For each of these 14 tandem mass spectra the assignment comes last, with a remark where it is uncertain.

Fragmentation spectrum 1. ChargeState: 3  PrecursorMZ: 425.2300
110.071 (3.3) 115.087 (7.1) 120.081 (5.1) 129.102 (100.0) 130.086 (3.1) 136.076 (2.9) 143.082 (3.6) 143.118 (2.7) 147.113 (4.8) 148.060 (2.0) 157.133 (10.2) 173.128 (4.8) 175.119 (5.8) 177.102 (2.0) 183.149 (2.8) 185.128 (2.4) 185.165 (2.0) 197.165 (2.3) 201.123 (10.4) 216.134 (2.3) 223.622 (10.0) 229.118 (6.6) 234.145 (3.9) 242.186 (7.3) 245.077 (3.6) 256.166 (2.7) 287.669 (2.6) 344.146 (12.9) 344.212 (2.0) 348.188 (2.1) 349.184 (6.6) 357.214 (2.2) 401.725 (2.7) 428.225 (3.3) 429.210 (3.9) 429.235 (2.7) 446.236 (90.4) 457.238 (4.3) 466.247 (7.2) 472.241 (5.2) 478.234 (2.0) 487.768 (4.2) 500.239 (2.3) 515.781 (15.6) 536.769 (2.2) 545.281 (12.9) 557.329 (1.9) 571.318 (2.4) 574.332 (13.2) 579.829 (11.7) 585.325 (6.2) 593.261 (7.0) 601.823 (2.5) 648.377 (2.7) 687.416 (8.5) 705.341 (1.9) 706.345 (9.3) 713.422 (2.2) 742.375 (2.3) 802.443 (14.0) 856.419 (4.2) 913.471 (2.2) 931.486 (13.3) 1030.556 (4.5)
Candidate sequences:
* N(deam)IN(deam)KDIQDLAK (55%)
* N(deam)INKDIQDLAK picked at isotope +1 (25%)
* NIN(deam)KDIQDLAK picked at isotope +1 (10%)
Either deamidation, or the instrument picked a heavier isotope.
Fragment assignments (first sequence): y1-H2O+ (129.10) | y1-NH3+ (130.09) | y1+ (147.11) | a2+ (201.12) | b2+ (229.12) | y5++ (287.67) | b3+ (344.15) | y6++ (344.21) | int. IN(deam)K (357.21) | y7++ (401.73) | int. QDLA (428.23) | y4-NH3+ (429.24) | b4+ (472.24) | y10-NH3++ (571.32) | y5+ (574.33) | y10++ (579.83) | y6+ (687.42) | y7+ (802.44)

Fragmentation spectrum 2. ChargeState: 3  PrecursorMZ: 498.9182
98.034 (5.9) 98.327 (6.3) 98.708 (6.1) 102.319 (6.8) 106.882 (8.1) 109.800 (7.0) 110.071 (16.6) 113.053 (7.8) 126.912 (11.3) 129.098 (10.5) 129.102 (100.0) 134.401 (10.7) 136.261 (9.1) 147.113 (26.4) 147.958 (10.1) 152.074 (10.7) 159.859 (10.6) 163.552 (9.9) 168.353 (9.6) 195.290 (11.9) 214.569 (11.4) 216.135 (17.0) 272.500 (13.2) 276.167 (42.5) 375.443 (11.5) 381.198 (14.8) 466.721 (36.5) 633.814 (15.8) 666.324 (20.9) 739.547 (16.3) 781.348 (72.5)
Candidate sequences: not identified

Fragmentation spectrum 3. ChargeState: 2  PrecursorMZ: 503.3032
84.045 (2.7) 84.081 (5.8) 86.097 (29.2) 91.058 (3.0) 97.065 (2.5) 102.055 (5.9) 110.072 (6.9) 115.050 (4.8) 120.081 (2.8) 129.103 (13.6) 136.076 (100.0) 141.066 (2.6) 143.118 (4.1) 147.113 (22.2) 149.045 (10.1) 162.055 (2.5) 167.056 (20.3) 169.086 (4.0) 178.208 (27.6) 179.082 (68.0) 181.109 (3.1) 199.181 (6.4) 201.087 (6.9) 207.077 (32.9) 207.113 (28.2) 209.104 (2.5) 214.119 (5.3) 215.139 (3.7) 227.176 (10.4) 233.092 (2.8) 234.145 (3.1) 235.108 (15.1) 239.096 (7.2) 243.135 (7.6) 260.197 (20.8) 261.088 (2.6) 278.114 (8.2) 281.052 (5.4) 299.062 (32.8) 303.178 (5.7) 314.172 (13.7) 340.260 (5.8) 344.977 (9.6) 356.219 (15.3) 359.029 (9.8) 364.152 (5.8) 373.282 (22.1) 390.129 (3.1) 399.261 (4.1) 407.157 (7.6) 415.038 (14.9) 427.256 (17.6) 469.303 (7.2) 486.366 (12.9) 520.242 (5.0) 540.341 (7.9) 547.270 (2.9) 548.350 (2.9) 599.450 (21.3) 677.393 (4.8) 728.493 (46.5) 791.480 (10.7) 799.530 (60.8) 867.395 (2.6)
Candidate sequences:
* (ac)-YAELIILK picked at isotope +1 (90%)
Chemical formula: C49H81N9O13
Matched intensity: 49%
Fragment assignments: imm. E-H2O (84.05) | imm. K-NH3 (84.08) | imm. L/I (86.10) | imm. E (102.06) | y1-H2O+ (129.10) | imm. Y (136.08) | y1+ (147.11) | y2+ (260.20) | int. AEL (314.17) | int. LII (340.26) | int. ELI (356.22) | y3+ (373.28) | int. AELI (427.26) | int. ELII (469.30) | y4+ (486.37) | y5+ (599.45) | y6+ (728.49) | y7+ (799.53)

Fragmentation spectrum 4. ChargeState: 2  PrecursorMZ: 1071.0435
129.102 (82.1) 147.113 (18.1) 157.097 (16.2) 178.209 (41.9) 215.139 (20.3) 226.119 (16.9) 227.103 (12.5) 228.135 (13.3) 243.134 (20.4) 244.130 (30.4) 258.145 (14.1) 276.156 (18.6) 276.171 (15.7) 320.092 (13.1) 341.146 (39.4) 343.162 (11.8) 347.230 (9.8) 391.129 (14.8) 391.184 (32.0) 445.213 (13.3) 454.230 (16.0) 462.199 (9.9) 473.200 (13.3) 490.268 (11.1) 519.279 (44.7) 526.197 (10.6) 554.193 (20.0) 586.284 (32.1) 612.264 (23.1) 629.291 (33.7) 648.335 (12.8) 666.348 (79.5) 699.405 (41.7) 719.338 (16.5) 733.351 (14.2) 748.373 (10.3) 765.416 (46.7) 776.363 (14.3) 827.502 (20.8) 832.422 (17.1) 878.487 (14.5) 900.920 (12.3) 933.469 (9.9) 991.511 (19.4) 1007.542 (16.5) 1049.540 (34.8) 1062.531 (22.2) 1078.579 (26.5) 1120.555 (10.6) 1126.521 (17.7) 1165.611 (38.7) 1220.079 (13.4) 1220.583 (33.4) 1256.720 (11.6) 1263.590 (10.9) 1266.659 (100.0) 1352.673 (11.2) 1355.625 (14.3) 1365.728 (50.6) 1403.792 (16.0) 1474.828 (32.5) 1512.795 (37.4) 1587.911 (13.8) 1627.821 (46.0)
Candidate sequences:
* (ac)-LN(deam)DKDFVTSAEIVFKDEK (90%)
Chemical formula: C96H149N21O34
Matched intensity: 50%
Fragment assignments: y1-H2O+ (129.10) | y1+ (147.11) | a2+ (243.13) | int. DK (244.13) | y2-H2O+ (258.15) | y2+ (276.16) | int. FK (276.17) | y3+ (391.18) | int. KDFV (490.27) | y4+ (519.28) | y5-H2O+ (648.34) | y5+ (666.35) | y6+ (765.42) | b16++ (933.47) | y8+ (1007.54) | p-NH3++ (1062.53) | y9+ (1078.58) | y10+ (1165.61) | y11+ (1266.66) | y12+ (1365.73) | y13+ (1512.80) | y14+ (1627.82)

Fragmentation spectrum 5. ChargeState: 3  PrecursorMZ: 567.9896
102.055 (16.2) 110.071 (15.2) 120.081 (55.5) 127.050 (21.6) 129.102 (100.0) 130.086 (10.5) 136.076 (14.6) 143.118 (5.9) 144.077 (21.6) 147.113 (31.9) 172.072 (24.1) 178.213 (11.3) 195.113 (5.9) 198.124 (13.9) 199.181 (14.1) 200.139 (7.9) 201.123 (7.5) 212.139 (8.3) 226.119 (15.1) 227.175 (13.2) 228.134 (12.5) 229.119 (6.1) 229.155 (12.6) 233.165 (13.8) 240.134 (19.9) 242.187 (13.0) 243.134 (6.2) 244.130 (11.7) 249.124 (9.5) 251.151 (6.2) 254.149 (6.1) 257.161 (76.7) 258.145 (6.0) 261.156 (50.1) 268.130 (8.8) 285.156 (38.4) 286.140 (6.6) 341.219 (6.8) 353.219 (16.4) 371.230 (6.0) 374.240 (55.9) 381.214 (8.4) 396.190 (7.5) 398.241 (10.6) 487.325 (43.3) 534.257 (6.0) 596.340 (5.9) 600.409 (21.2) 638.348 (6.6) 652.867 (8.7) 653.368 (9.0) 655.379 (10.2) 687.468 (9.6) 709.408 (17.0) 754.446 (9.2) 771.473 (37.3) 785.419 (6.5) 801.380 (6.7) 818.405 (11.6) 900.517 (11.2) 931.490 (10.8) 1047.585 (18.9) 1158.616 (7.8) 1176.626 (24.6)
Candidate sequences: unidentified

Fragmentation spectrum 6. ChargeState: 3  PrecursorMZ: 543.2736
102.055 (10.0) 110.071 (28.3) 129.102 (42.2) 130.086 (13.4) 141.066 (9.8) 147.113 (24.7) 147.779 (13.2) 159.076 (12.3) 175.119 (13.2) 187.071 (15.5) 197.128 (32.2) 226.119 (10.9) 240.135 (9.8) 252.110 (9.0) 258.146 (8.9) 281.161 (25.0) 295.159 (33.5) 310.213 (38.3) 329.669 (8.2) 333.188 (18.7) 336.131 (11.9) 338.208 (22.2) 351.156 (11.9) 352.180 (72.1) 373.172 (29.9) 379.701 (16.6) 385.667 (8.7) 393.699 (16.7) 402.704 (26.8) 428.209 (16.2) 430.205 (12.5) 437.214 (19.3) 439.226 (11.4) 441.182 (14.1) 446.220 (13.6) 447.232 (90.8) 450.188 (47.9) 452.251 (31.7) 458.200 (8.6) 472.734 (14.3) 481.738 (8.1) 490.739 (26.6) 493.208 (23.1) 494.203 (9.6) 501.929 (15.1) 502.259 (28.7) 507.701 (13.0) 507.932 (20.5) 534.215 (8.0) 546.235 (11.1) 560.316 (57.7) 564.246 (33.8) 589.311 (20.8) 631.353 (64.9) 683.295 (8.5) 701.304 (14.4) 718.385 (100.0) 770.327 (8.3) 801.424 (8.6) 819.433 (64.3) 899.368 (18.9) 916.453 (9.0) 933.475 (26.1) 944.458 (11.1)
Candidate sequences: none found

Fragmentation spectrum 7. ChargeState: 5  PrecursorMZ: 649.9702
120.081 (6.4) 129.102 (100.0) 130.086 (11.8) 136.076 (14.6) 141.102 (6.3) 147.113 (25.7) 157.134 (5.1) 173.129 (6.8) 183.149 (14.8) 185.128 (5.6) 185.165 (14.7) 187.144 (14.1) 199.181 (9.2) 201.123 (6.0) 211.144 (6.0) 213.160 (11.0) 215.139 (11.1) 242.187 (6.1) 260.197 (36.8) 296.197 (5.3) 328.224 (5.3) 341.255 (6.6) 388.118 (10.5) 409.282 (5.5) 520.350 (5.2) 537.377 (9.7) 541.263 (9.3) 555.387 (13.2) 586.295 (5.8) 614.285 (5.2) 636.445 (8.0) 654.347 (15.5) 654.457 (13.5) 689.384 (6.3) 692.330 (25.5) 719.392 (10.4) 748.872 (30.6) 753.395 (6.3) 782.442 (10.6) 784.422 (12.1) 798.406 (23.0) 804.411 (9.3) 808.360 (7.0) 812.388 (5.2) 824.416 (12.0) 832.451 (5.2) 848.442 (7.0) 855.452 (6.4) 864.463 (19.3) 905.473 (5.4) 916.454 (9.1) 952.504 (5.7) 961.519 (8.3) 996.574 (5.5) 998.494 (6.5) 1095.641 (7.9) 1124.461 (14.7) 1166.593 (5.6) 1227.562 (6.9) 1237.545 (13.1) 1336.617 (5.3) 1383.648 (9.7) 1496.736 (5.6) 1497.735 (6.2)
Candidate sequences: unassigned

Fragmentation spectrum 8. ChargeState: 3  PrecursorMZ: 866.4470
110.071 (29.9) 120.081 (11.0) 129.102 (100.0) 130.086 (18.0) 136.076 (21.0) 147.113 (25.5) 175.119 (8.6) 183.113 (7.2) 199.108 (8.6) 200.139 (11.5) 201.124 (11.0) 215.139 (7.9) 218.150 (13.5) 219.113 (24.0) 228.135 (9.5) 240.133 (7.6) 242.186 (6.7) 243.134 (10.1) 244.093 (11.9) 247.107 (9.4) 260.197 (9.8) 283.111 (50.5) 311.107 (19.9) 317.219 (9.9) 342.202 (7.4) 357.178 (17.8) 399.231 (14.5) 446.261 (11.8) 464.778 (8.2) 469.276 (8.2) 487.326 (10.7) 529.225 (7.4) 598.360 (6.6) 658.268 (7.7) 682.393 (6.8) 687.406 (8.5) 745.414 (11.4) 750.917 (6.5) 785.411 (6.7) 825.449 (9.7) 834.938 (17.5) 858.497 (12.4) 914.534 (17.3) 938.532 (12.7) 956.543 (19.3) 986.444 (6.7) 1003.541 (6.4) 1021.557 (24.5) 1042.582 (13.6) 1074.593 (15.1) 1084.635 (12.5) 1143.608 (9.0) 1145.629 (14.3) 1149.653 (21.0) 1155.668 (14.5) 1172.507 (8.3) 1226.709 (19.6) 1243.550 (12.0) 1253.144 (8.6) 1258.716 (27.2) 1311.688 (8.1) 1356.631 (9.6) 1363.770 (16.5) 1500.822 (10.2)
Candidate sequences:
* M(ox)YSDEIDIIHHAAGLGGIGAIEVAK picked at isotope +1 (90%)
Chemical formula: C114H182N30O37S
Matched intensity: 52%
Fragment assignments: imm. H (110.07) | y1-H2O+ (129.10) | y1-NH3+ (130.09) | imm. Y (136.08) | y1+ (147.11) | y2-H2O+ (200.14) | y2-NH3+ (201.12) | y2+ (218.15) | int. GLG (228.14) | b2-CH4SO+ (247.11) | a2+ (283.11) | b2+ (311.11) | y3+ (317.22) | int. IDI (342.20) | y4+ (446.26) | y15++ (682.39) | y7+ (687.41) | y16++ (750.92) | y10+ (914.53) | y21++ (1042.58) | y12+ (1084.64) | y23++ (1143.61) | y13+ (1155.67) | y14+ (1226.71) | y15+ (1363.77) | y16+ (1500.82)

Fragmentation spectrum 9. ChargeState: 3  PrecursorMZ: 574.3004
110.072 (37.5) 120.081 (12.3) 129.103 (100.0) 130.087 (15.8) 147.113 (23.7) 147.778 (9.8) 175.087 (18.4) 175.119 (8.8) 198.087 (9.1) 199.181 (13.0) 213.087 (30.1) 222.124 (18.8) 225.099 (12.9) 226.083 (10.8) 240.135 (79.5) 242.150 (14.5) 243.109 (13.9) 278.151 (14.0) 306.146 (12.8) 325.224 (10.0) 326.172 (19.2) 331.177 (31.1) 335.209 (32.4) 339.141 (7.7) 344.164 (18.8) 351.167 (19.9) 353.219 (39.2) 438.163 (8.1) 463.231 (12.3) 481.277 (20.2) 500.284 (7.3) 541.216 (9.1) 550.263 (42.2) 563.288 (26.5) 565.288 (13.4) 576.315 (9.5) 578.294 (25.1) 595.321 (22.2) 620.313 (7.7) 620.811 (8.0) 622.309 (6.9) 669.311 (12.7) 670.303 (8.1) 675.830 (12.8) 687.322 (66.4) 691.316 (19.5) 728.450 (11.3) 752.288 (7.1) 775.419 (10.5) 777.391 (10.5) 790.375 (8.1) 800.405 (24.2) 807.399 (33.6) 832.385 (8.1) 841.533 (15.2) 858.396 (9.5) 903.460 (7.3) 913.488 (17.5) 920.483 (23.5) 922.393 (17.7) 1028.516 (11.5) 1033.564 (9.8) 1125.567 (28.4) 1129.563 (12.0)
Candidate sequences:
* (pyro)-QKIQNPDLIHSNW(ox)K picked at isotope +1 (99%)
Chemical formula: C77H118N22O23
Matched intensity: 77%
Fragment assignments: imm. H (110.07) | y1-H2O+ (129.10) | y1-NH3+ (130.09) | y1+ (147.11) | int. PD (213.09) | b2-H2O+ (222.12) | int. HS (225.10) | b2+ (240.14) | int. IQ (242.15) | int. QN (243.11) | a3+ (325.22) | int. PDL (326.17) | y2-H2O+ (331.18) | b3-H2O+ (335.21) | int. HSN (339.14) | y5++ (344.16) | b3+ (353.22) | y3+ (463.23) | b4+ (481.28) | int. HSNW(ox) (541.22) | y4+ (550.26) | y9++ (563.29) | int. PDLIH (576.32) | b5-NH3+ (578.29) | b5+ (595.32) | y10++ (620.31) | y10++ isotope (620.81) | y5-H2O+ (669.31) | y5-H2O+ isotope (670.30) | y11-NH3++ (675.83) | y5+ (687.32) | b7-NH3+ (790.38) | y6+ (800.41) | b7+ (807.40) | b8-NH3+ (903.46) | y7+ (913.49) | b8+ (920.48) | y8+ (1028.52) | b9+ (1033.56) | y9+ (1125.57)

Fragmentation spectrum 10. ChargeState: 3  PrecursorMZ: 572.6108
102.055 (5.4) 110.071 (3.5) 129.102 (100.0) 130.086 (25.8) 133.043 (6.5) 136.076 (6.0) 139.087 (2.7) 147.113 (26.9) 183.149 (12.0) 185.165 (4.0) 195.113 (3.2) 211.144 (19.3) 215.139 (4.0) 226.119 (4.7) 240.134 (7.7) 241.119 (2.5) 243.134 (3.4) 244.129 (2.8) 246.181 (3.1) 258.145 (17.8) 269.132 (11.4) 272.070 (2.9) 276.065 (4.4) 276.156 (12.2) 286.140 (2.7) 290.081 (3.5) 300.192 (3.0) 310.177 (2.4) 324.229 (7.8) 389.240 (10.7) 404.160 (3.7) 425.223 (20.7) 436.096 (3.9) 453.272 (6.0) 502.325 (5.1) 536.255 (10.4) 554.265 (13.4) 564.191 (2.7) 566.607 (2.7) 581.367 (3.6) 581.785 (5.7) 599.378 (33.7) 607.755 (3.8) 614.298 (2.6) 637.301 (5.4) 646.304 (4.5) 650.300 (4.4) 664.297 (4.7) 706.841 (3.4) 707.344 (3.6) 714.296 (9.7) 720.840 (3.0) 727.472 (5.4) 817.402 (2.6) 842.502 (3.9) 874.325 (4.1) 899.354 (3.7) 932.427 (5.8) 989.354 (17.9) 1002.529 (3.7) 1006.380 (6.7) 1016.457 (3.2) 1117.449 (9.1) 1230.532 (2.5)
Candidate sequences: none found

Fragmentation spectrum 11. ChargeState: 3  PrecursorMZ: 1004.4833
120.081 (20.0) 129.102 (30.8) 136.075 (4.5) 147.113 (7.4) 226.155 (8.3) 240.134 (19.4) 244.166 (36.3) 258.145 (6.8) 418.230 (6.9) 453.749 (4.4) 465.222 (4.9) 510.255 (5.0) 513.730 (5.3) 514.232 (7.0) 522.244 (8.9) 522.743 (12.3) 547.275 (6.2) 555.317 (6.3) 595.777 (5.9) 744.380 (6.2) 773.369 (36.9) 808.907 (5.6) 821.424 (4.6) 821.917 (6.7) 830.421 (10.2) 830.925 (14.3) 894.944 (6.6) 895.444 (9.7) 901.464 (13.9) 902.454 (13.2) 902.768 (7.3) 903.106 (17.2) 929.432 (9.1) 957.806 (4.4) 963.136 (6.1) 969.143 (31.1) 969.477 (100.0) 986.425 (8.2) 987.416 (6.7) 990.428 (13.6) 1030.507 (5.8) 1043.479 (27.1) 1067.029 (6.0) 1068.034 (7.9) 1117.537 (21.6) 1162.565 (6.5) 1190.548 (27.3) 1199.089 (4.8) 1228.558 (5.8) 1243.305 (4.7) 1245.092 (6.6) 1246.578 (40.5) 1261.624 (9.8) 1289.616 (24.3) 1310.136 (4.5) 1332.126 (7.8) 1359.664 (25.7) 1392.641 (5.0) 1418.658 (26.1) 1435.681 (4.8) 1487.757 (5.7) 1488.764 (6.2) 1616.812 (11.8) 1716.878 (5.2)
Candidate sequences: unassigned

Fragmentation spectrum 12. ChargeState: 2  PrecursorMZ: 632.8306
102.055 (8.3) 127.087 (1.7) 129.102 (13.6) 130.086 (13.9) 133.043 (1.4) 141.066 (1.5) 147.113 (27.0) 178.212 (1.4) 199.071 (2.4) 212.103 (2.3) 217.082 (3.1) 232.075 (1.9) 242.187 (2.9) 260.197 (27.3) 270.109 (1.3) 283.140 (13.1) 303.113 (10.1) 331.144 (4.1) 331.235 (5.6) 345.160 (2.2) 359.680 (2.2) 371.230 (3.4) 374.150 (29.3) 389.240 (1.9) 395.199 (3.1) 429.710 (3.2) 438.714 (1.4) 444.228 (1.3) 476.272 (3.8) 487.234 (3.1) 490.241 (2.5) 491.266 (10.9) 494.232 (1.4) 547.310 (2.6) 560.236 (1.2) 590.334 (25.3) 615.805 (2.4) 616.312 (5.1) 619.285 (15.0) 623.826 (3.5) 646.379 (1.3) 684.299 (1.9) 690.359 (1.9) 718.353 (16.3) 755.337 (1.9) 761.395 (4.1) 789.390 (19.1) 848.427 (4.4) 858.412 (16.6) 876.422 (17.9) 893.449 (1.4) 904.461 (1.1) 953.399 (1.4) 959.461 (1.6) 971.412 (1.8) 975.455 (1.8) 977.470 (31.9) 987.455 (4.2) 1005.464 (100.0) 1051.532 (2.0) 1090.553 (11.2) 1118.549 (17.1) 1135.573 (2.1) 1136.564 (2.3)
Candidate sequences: unidentified

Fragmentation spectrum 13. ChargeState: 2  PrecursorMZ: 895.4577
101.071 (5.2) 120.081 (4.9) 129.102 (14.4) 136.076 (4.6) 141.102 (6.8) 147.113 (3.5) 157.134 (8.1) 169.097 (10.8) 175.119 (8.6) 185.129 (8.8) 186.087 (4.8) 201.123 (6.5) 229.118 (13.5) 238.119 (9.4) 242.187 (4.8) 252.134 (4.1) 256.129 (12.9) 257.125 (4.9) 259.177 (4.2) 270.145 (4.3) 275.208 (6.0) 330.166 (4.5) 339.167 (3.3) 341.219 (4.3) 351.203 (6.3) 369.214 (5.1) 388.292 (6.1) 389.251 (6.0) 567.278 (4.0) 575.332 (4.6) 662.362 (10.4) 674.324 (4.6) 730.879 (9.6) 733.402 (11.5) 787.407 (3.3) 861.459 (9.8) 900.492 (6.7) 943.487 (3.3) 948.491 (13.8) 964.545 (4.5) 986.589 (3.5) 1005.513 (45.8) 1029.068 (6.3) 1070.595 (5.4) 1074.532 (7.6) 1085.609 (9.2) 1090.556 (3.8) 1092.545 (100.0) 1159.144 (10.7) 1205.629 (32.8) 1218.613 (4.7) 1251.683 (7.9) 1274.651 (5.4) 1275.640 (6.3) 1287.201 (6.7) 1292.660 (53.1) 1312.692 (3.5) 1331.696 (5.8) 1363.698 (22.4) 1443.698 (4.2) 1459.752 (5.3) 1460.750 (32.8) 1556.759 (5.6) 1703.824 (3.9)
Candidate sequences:
* IN(deam)TPASLSGSQASWTLR (99%)
Chemical formula: C77H124N22O27
Matched intensity: 70%
Fragment assignments: imm. Q (101.07) | int. PA-CO (141.10) | int. PA (169.10) | y1+ (175.12) | a2+ (201.12) | b2+ (229.12) | int. PAS-H2O (238.12) | int. TPA-H2O (252.13) | int. PAS (256.13) | int. TPA (270.15) | b3+ (330.17) | int. PASL (369.21) | y3+ (389.25) | b6-H2O+ (567.28) | y4+ (575.33) | y5+ (662.36) | y14++ (730.88) | y6+ (733.40) | y7+ (861.46) | y8+ (948.49) | y9+ (1005.51) | y10-H2O+ (1074.53) | y10+ (1092.55) | y11+ (1205.63) | y12-H2O+ (1274.65) | y12-NH3+ (1275.64) | y12+ (1292.66) | y13+ (1363.70) | y14+ (1460.75)

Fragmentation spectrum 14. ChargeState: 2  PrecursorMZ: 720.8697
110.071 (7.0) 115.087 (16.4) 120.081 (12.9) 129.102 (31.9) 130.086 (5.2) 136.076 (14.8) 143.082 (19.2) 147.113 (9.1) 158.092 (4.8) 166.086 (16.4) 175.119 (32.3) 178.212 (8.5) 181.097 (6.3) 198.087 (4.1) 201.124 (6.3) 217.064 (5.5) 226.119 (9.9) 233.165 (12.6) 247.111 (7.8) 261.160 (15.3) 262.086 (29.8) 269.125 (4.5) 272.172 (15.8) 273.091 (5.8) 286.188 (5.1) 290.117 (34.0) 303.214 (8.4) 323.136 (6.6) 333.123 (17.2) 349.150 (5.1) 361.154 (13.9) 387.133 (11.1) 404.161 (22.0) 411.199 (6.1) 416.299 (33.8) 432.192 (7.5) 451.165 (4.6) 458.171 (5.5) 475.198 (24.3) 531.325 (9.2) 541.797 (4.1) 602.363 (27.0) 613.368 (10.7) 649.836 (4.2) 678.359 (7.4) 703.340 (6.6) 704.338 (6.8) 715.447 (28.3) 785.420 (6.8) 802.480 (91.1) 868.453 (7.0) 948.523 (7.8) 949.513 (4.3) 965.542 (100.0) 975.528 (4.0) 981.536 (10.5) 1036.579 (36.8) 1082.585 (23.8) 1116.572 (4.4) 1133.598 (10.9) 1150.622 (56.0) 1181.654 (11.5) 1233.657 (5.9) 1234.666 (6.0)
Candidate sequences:
* (ac)-VM(ox)N(deam)AYSLADIKR picked at isotope +1 (85%)
* other (15%)
Chemical formula: C62H102N16O21S
Matched intensity: 42%
Fragment assignments: imm. Y (136.08) | y1-NH3+ (158.09) | y1+ (175.12) | int. SL (201.12) | y2-NH3+ (286.19) | y2+ (303.21) | y3+ (416.30) | y4+ (531.33) | y5+ (602.36) | y6+ (715.45) | y7+ (802.48) | y8-NH3+ (948.52) | y8-NH3+ isotope (949.51) | y8+ (965.54) | y9+ (1036.58) | y10-H2O+ (1133.60)

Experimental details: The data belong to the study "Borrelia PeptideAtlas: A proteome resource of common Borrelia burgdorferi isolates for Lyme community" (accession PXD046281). Sample organism: Borreliella burgdorferi. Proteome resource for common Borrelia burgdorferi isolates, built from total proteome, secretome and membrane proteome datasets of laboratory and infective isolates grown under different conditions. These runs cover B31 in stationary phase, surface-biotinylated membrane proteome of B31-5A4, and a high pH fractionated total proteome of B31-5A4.